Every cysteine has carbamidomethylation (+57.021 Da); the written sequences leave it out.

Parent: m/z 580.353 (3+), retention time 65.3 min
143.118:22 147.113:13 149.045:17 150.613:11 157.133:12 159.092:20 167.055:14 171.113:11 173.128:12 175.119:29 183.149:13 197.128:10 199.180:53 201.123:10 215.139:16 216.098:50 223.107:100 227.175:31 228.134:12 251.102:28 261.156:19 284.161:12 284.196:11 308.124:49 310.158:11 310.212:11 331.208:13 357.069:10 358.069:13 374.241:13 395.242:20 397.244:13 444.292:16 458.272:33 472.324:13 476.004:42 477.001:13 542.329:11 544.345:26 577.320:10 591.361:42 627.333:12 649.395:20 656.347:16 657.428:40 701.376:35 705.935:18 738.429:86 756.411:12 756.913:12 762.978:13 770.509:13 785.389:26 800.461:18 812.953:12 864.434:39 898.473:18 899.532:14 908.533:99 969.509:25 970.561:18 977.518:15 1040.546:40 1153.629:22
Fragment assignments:
175.119  y1+ +R
458.272  y4+ +PVS
800.461  y7+ +VKD
899.532  y8+ +V
970.561  y9+ +A
542.329  y10++ +L
649.395  y12++ +TL
705.935  y13++ +I
216.098  b2+ +TN
Interpretation: TNIITLLAVVKDPVSR, 90%
Modifications: none
Theoretical neutral mass: 1738.0353 Da
Intensity explained: 14%
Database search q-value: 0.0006
Protein's organism: Drosophila melanogaster
Specificity: one end was not made by the enzyme

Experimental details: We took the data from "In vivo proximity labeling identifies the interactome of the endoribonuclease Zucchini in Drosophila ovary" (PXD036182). Sampled organism(s): Drosophila melanogaster. The sample: material: ovary; genotype: transgenic Zucchini-TurboID; treatment: bait: Zucchini-TurboID; extract: streptavidin-enriched biotinylated peptides. Proteins were digested with trypsin. Acquired on Orbitrap Eclipse with HCD.